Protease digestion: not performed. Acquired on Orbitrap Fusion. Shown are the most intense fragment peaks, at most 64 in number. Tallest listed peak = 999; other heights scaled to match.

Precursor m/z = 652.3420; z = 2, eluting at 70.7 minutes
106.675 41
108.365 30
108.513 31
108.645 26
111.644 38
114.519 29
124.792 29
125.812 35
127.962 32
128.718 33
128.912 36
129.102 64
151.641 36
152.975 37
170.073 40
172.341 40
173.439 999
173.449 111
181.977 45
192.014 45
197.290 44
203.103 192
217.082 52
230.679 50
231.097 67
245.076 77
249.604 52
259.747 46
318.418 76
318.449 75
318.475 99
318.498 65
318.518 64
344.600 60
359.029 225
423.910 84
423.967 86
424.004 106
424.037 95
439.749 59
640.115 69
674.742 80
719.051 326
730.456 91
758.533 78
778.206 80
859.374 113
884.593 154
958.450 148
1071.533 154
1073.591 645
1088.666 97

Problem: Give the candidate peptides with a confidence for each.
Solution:
1. TEDEVERVITI	95%

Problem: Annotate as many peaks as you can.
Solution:
m/z 203.103: a2
m/z 231.097: b2
m/z 730.456: y6
m/z 859.374: b7
m/z 958.450: b8
m/z 1071.533: b9
m/z 1073.591: y9

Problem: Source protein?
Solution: Small ribosomal subunit protein uS13 (RPS18, P62269), residues 60 to 70.

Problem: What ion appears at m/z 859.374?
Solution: m/z: 859.374 | Ion: b7 | Description: the first 7 residues (TEDEVER), charge 1+

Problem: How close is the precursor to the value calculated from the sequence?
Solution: The calculated m/z equals 652.3406; accordingly, the error equals +2.1 ppm.